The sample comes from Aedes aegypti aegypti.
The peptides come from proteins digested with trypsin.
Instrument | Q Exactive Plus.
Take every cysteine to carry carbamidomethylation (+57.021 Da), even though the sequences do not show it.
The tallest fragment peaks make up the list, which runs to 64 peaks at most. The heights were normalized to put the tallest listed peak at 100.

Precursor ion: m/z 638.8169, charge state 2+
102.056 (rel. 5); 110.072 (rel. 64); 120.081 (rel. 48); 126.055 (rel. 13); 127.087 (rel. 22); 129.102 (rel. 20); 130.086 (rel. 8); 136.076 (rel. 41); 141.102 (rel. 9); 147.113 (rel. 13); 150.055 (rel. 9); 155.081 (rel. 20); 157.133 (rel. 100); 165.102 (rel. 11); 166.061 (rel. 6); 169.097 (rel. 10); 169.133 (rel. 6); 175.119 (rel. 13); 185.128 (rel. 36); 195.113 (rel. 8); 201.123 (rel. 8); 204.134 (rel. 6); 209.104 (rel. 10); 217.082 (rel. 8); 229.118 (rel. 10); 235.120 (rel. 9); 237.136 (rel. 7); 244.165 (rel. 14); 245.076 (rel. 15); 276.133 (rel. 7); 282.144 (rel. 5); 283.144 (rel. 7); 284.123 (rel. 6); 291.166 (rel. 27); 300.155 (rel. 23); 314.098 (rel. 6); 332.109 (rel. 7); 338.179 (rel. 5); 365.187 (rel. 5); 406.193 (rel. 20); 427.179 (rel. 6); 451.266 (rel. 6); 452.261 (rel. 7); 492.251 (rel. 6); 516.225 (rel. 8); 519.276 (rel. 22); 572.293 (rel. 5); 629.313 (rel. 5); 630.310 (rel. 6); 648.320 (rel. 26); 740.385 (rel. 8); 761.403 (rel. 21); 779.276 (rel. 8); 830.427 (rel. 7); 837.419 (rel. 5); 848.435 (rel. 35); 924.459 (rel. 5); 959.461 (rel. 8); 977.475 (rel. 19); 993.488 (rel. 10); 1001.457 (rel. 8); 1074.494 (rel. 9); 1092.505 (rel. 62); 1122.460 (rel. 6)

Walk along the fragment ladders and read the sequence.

Precursor m/z = 638.8169, charge = 2+, neutral mass = 1275.619 Da.

The y series goes from the C-terminus, and its starting value is water plus a proton (19.018):
y1 147.113: +128.095 = K
y2 204.134: +57.021 = G
y3 291.166: +87.032 = S
y4 406.193: +115.027 = D
y5 519.276: +113.083 = L/I
y6 648.320: +129.044 = E
y7 761.403: +113.083 = L/I
y8 848.435: +87.032 = S
y9 977.475: +129.040 = E
y10 1092.505: +115.030 = D
Delta (MH+ - last y): 184.12 = a gap that may be A + L/I (this step gives no order)

b series from the N-terminal end, starting value H+ (1.007):
b2 185.128: +184.121 = a gap that may be A + L/I (this step gives no order)
b3 300.155: +115.027 = D
b5 516.225: +216.070 = a gap that may be D + T, or E + S (this step gives no order)
b6 629.313: +113.088 = L/I

That gives [184.121]DESLELDSGK; these steps do not settle the rest. Leu and Ile weigh the same, so both are written L.

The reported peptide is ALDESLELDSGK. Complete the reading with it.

184.121: AL, 184.121 by calculation
Its calculated mass is 1275.619 Da, and the precursor gives 1275.619.

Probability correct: 99%
Assignments:
157.133 a2
1092.505 y10
185.128 b2
848.435 y8
291.166 y3
648.320 y6
300.155 b3
519.276 y5
761.403 y7
406.193 y4
129.102 y1-H2O
977.475 y9
245.076 int(DE)
147.113 y1
229.118 int(LD)
1074.494 y10-H2O
201.123 int(SL)
217.082 int(ES)
959.461 y9-H2O
516.225 b5
130.086 y1-NH3
830.427 y8-H2O
332.109 int(DES)
204.134 y2
314.098 int(DES-H2O)
282.144 b3-H2O
102.056 Imm-E
629.313 b6